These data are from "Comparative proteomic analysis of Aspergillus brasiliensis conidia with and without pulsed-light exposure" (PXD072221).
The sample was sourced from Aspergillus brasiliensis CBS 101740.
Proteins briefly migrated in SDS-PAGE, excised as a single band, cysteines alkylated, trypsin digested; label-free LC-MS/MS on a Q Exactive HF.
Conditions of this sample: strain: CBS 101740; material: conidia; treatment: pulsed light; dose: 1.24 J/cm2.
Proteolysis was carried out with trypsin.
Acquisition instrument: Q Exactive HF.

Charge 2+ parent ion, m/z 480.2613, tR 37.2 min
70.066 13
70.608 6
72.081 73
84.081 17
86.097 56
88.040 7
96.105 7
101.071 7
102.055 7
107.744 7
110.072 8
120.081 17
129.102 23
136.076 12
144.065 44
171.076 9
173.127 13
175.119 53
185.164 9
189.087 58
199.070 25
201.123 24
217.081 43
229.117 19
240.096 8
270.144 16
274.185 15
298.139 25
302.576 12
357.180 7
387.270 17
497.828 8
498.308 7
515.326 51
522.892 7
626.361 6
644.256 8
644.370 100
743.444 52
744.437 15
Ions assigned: [(175.119, "y(1)"), (274.185, "y(2)"), (387.270, "y(3)"), (515.326, "y(4)"), (644.370, "y(5)"), (743.444, "y(6)"), (217.081, "b(2)"), (498.308, "y(4)-NH3"), (626.361, "y(5)-H2O"), (199.070, "b(2)-H2O"), (298.139, "b(3)-H2O"), (88.040, "a(1)"), (189.087, "a(2)"), (173.127, "int TV-CO"), (201.123, "int TV"), (229.117, "int VE"), (72.081, "Imm-V"), (86.097, "Imm-L/I"), (101.071, "Imm-Q"), (102.055, "Imm-E")]
Candidates:
* DTVEQLVR [0.99]
Chemical formula: C40H70N12O15
Mass error: -0.3 ppm
Bonds covered: 6 of 7
Protein's organism: Aspergillus brasiliensis
Order not shown by the fragments: D1-T2